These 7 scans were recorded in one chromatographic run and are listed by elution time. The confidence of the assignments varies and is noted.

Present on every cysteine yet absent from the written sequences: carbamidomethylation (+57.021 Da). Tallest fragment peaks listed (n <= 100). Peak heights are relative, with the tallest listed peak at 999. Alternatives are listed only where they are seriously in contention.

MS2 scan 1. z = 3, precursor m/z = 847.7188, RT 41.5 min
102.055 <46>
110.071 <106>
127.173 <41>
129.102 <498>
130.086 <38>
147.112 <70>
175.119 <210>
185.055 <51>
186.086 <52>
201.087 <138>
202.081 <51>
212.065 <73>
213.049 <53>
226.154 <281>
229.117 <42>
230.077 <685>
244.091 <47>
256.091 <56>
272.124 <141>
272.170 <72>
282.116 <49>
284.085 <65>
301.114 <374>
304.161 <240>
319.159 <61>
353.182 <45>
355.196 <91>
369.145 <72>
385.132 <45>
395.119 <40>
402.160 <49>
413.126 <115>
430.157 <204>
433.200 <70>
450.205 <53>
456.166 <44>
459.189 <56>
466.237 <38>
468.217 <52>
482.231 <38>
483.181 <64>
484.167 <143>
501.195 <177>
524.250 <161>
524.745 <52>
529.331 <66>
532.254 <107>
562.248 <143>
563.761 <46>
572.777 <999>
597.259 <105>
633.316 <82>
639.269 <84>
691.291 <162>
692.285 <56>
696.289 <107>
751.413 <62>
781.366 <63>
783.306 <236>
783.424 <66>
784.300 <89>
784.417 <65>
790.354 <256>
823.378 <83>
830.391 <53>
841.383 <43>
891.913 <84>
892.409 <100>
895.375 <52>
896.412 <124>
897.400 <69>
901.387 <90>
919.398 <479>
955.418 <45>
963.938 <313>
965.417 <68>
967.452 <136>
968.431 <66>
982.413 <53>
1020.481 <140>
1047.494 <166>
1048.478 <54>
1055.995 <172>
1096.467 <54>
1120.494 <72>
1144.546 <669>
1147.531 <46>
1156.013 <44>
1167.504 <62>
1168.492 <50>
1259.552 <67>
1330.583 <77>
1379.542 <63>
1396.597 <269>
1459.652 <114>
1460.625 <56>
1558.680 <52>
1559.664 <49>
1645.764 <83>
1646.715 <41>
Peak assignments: y1 +R (175.119); y2 +E (304.161); y3 +E (433.200); y4 +E (562.248); y5 +E (691.291); y6 +V (790.354); y7 +E (919.398); y8 +K (1047.494); y8^2 (524.250); y9 +P (1144.546); y9^2 (572.777); y12 +EAD (1459.652); y14 +SV (1645.764); y14^2 (823.378); y15^2 +H (891.913); y17^2 +SG (963.938); y18^2 +I (1020.481); y19^2 +A (1055.995); b2 +DN (230.077); b3 +A (301.114); b4 +E (430.157); b5 +A (501.195); b10 (982.413); b14 (1396.597); y7-H2O (901.387); y17-NH3^2 (955.418); y21-NH3^2 (1147.531); b2-H2O (212.065); b2-NH3 (213.049); b3-NH3 (284.085); b4-NH3 (413.126); b5-H2O (483.181); b5-NH3 (484.167); a2 (202.081); a4 (402.160); precursor-H2O^3 (841.383); int. NA (186.086); int. AE (201.087); int. PK (226.154); int. VE (229.117); int. AEA (272.124); int. PKE (355.196); imm E (102.055); imm H (110.071); y15^2 iso1 (892.409)
Interpretation: DNAEAISGHSVEADPKEVEEEER selected as M+1, very high, 99%
Intensity explained: 67%
Cleavages seen: 18 of 22
Organism: Homo sapiens
Neutral mass: 2540.135 Da (M+1 peak)

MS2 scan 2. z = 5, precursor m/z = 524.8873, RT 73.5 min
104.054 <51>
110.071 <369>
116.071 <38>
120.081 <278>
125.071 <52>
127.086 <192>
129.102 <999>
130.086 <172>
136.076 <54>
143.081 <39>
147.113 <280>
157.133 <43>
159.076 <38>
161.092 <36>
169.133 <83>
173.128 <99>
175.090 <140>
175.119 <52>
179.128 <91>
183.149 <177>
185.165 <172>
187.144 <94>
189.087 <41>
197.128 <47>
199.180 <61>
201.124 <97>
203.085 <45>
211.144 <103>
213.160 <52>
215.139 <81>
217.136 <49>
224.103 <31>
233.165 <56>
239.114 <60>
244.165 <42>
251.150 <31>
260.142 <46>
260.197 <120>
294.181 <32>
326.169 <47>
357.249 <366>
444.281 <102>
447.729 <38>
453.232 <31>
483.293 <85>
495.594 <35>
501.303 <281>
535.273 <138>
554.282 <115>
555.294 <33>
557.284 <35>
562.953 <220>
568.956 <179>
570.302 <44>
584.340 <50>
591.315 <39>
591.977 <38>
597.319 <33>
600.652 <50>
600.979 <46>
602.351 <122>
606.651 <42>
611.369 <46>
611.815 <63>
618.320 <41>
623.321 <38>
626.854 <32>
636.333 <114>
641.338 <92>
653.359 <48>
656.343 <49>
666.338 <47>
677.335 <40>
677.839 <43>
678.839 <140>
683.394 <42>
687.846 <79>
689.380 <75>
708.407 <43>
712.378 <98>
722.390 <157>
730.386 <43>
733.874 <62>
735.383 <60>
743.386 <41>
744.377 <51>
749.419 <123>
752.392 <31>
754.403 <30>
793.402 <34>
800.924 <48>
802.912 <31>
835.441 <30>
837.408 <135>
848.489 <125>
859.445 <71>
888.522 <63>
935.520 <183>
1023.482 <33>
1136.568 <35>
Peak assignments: y1 +K (147.113); y2 +L (260.197); y3 +P (357.249); y3^2 (179.128); y4 +S (444.281); y5 +G (501.303); y6 +T (602.351); y7 +S (689.380); b2 +AM (203.085); b6 (656.343); b8^2 +TH (447.729); b11^2 +SLQ (611.815); b12^2 +M (677.335); b13^2 +L (733.874); b14^3 +H (535.273); b15^3 +T (568.956); b16^3 +I (606.651); y1-H2O (129.102); y1-NH3 (130.086); y5-H2O (483.293); y6-H2O (584.340); b14-H2O^2 (793.402); a2 (175.090); int. PVE (326.169); imm M (104.054); imm H (110.071); b12^2 iso1 (677.839)
Interpretation: AMKPVETHSLQMLHTILSTGSPLK selected as M+1, very high, 99%
Intensity explained: 44%
Cleavages seen: 16 of 23
Organism: Homo sapiens
Neutral mass: 2619.400 Da (M+1 peak)

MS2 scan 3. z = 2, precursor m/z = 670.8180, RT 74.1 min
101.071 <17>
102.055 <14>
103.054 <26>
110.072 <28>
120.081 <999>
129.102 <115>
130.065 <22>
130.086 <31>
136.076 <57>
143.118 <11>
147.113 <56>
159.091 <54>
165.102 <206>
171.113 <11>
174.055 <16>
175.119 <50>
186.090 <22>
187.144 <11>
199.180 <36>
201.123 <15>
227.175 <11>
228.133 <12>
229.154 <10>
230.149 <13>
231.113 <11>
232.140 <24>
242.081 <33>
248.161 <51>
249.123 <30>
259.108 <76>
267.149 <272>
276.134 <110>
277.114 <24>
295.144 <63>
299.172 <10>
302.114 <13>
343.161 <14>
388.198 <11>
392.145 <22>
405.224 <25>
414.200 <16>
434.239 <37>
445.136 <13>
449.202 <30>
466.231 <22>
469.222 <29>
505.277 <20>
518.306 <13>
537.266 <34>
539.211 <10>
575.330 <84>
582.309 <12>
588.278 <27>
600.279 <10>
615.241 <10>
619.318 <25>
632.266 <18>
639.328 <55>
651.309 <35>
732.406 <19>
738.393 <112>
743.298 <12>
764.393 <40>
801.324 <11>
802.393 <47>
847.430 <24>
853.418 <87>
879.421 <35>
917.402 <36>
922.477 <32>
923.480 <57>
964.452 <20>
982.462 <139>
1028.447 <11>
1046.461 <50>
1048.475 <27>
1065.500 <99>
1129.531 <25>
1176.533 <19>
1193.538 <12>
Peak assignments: y1 +K (147.113); y2 +T (248.161); y3 +W(diox) (466.231); y4 +A (537.266); y5 +N (651.309); y6 +L (764.393); y7 +D (879.421); y8 +W (1065.500); b2 +FQ (276.134); y1-H2O (129.102); y1-NH3 (130.086); y2-H2O (230.149); y3-NH3 (449.202); y8-NH3 (1048.475); y9-H2O^2 (588.278); b2-NH3 (259.108); int. LN (228.133); int. LNA (299.172); int. WD (302.114); int. DLN (343.161); int. DLNA (414.200); imm Q (101.071); imm F (120.081); imm W (159.091)
Interpretation: FQWDLNAW(diox)TK, moderate, 75% / FQW(diox)DLNAWTK, very low, 15%
The site of the modification is ambiguous.
Organism: Homo sapiens
Neutral mass: 1339.621 Da

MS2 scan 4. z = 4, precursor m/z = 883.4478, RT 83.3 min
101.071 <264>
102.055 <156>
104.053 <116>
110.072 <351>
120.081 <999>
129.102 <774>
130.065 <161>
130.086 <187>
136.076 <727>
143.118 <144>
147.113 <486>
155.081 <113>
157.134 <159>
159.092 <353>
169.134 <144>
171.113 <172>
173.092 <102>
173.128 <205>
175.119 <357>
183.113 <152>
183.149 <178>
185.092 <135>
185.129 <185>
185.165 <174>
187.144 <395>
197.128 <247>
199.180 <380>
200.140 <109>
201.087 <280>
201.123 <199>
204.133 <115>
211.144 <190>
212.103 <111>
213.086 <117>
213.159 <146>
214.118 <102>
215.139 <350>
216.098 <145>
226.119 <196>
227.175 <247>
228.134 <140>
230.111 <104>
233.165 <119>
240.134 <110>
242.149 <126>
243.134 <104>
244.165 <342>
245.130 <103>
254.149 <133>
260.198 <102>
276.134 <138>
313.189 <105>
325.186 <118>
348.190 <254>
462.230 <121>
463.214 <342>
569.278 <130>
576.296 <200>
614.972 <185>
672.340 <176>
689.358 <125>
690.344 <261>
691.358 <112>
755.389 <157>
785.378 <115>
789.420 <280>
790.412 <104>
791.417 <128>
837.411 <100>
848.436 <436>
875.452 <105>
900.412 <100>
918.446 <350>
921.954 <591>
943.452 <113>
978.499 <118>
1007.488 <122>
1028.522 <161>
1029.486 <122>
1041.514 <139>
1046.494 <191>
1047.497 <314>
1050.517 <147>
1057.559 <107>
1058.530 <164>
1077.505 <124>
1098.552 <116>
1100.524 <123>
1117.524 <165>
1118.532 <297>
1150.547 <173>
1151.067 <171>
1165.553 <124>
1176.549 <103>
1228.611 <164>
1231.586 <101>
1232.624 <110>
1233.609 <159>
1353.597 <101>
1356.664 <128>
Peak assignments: y1 +K (147.113); y2 +G (204.133); y4 +GS (348.190); y5 +N(deam) (463.214); y6 +L (576.296); y7 +N (690.344); y8 +V (789.420); y9 +E (918.446); y10 +E (1047.497); y11 +A (1118.532); b2 +TI (215.139); b16^2 (848.436); b17^2 +M(ox) (921.954); b17^3 (614.972); b18^2 +L (978.499); b20^2 +GS (1050.517); b22^2 +AE (1150.547); y1-H2O (129.102); y1-NH3 (130.086); y7-H2O (672.340); y10-H2O (1029.486); y11-H2O (1100.524); b2-H2O (197.128); b3-H2O (254.149); b5-H2O^2 (242.149); b20-H2O^2 (1041.514); b24-H2O^2 (1233.609); a2 (187.144); a3 (244.165); int. IG-CO (143.118); int. TA-H2O (155.081); int. LA-CO (157.134); int. IG (171.113); int. TA (173.092); int. LA (185.129); int. NL-CO (200.140); int. AE (201.087); int. VN (214.118); int. GSA (216.098); int. NL (228.134); int. EL (243.134); int. QF (276.134); imm Q (101.071); imm E (102.055); imm M (104.053); imm H (110.072); imm F (120.081)
Interpretation: TIGTKPVAHIDQFTADM(ox)LGSAELAEEVNLN(deam)GSGK, high, 85% / none of these, very low, 15%
Intensity explained: 58%
Cleavages seen: 16 of 33
Organism: Homo sapiens
Neutral mass: 3529.762 Da

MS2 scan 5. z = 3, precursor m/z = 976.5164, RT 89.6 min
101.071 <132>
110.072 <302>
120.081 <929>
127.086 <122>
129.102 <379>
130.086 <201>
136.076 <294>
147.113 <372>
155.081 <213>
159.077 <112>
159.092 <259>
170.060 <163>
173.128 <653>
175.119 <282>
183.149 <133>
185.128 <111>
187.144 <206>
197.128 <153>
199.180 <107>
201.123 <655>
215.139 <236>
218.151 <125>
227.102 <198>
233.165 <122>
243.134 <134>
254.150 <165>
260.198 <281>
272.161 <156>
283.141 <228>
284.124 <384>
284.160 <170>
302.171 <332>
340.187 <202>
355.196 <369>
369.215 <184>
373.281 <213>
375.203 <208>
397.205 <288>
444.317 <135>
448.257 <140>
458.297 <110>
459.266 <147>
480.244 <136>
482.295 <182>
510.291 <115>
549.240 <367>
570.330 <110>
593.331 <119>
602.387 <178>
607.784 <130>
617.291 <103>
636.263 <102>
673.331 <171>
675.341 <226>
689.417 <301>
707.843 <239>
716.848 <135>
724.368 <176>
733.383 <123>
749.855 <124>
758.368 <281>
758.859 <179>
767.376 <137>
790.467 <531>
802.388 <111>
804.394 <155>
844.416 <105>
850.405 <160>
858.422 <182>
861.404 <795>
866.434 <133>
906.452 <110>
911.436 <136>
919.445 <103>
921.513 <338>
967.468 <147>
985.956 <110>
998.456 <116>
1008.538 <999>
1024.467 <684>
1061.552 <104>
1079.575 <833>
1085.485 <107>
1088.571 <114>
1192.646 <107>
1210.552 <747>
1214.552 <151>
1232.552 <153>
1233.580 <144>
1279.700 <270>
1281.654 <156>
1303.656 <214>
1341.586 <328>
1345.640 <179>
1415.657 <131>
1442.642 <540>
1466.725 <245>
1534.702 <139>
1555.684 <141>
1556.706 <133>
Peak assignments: y1 +K (147.113); y2 +L (260.198); y3 +L (373.281); y3^2 (187.144); y4 +A (444.317); y6 +SA (602.387); y7 +S (689.417); y8 +T (790.467); y9 +M (921.513); y10 +S (1008.538); y11 +A (1079.575); y13 +SL (1279.700); b2 +SL (201.123); b3 +T (302.171); b8 (850.405); b15^2 (767.376); y1-H2O (129.102); y1-NH3 (130.086); y26-H2O^2 (1303.656); b3-H2O (284.160); b15-H2O^2 (758.368); b15-NH3^2 (758.859); b17-H2O^2 (858.422); a2 (173.128); int. SLA-H2O (254.150); int. SLA (272.161); int. PGQ (283.141); int. LTPG (369.215); int. PGQEH (549.240); imm Q (101.071); imm H (110.072); imm F (120.081)
Interpretation: SLTPGQEHPPPASSFLSLASMTSSAALLK selected as M+2, very high, 99%
Intensity explained: 45%
Cleavages seen: 15 of 28
Organism: Homo sapiens
Neutral mass: 2926.527 Da (M+2 peak)

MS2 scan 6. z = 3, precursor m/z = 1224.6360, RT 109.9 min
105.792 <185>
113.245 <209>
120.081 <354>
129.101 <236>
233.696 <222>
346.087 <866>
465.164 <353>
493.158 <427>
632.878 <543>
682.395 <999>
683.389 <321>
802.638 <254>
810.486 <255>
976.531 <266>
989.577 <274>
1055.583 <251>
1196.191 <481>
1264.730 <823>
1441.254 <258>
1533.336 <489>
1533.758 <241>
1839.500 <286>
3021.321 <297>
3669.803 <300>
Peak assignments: y7 (682.395); y8 +K (810.486); y12^2 (632.878); y23^2 (1196.191); y30^2 (1533.336); b3 +DDD (346.087); b4 +F (493.158); a4 (465.164); imm F (120.081)
Interpretation: DDDFLGGAECSLGQIVSSQ(deam)VLTLPLMLKPGKPAGR selected as M+1, very low, 30% / DDDFLGGAECSLGQ(deam)IVSSQVLTLPLMLKPGKPAGR selected as M+1, very low, 25% / none of these, low, 45%
Neutral mass: 3670.886 Da (M+1 peak)

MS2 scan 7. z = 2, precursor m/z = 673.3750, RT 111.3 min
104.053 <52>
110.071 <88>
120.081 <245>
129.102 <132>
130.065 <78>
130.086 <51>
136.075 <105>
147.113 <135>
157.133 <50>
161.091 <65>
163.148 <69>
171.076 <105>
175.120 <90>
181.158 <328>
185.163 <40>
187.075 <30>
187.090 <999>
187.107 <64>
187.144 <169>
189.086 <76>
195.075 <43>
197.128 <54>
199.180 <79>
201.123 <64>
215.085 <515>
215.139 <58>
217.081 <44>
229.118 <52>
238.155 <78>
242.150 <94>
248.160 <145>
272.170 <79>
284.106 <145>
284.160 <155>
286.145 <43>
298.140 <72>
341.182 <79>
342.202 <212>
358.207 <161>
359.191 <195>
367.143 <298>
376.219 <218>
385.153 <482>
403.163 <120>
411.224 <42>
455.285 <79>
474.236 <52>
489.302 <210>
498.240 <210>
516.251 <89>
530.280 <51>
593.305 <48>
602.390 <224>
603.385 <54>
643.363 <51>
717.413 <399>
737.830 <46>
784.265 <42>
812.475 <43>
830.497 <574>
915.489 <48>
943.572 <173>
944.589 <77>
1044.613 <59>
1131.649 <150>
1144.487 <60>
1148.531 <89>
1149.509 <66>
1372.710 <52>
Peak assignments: y1 +K (147.113); y7 (717.413); y8 +L (830.497); y9 +L (943.572); y1-H2O (129.102); y1-NH3 (130.086); y8-H2O (812.475); b3-NH3 (385.153); b4-NH3 (498.240)
Interpretation: WSQLLANSAARK selected as M+1, moderate, 80% / none of these, very low, 20%
Neutral mass: 1344.735 Da (M+1 peak)

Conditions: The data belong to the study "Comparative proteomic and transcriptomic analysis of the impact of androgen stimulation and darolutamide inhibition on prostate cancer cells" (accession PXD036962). Sample from Homo sapiens. Conditions of this sample: strain: VCaP; material: prostate cancer cell line. Proteins were cut into peptides with trypsin. Acquisition details: instrument Q Exactive Plus, fragmentation HCD.